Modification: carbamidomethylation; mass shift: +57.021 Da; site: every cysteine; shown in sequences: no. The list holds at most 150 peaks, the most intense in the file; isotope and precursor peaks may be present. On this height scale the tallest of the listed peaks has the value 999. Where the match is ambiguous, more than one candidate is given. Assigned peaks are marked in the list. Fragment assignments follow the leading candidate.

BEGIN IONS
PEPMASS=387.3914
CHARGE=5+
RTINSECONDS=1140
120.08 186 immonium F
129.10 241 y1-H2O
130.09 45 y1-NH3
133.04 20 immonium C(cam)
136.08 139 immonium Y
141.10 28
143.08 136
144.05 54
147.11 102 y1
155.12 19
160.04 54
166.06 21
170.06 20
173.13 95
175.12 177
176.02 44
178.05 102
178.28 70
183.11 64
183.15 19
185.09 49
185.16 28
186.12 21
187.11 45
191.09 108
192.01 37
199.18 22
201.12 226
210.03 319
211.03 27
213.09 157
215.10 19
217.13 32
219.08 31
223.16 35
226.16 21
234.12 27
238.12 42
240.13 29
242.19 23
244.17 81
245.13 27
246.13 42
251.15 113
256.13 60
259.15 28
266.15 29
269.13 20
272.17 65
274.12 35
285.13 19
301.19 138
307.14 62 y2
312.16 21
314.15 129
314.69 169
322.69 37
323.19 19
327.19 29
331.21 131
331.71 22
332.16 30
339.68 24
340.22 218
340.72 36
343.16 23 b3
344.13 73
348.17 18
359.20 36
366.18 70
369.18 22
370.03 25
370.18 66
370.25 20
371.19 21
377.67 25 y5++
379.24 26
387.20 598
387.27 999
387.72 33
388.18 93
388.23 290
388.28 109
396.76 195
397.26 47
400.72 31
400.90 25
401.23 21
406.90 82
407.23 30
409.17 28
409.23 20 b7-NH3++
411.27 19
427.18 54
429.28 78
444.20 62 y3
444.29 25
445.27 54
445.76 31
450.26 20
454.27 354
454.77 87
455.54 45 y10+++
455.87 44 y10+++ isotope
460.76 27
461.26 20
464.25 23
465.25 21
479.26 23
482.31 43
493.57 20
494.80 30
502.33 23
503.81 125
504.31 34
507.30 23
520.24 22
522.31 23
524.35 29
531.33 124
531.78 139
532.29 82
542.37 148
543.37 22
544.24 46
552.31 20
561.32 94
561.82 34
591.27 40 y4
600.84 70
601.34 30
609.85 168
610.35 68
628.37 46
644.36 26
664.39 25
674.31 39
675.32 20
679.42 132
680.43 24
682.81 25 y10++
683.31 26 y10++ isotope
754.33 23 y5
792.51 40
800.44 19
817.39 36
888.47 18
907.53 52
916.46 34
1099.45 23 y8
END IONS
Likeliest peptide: LNDLLHKTEDYFHCK
Confidence: 90%
Molecular formula: C86H129N23O26S
Intensity explained: 11%
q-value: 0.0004
Taxon: Mus musculus
Precursor neutral mass: 1931.921 Da
Stretches of unproven order: L1-D3, H6-K7, T8-D10

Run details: Species of origin: Mus musculus. Sample conditions: material: chromatoid body from testis; genotype: Smg6 germ-cell conditional knockout (Ngn3-Cre); extract: DDX4 immunoprecipitation (chromatoid body isolation). Protease for the digest: trypsin. Fragment spectra were generated by HCD and measured on LTQ Orbitrap Elite.